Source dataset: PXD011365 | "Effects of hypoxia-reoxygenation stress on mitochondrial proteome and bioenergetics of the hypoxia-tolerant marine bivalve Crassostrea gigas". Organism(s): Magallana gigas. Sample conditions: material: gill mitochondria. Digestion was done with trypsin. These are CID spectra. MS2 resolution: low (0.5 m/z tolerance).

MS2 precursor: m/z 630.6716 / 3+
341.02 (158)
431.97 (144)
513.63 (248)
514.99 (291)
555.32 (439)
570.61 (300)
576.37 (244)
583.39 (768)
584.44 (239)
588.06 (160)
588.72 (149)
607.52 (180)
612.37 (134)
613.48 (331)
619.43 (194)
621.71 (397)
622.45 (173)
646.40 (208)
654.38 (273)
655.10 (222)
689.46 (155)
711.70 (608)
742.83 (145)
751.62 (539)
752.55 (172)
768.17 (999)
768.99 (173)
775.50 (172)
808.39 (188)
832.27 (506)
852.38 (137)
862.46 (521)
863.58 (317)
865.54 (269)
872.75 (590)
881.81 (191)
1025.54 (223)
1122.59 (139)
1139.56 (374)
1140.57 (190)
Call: AGVKINPANYSEKELEK, probability 99%
Theoretical neutral mass: 1888.9894 Da; Matched intensity: 76%; Precursor neutral mass: 1888.993 Da
Fragment annotation:
b7²⁺ 341.02
y7²⁺ 431.97
y8²⁺ 513.63
b10²⁺ 514.99
y14³⁺ 555.32
y9²⁺ 570.61
b6 583.39
b6+i 584.44
y15³⁺ 588.06
y5 646.40
y11²⁺ 654.38
y12²⁺ 711.70
b14²⁺ 751.62
y13²⁺ 768.17
y6 775.50
b15²⁺ 808.39
y14²⁺ 832.27
y7 862.46
y7+i 863.58
b9 865.54
b16²⁺ 872.75
y15²⁺ 881.81
y8 1025.54
y9-NH3 1122.59
y9 1139.56
y9+i 1140.57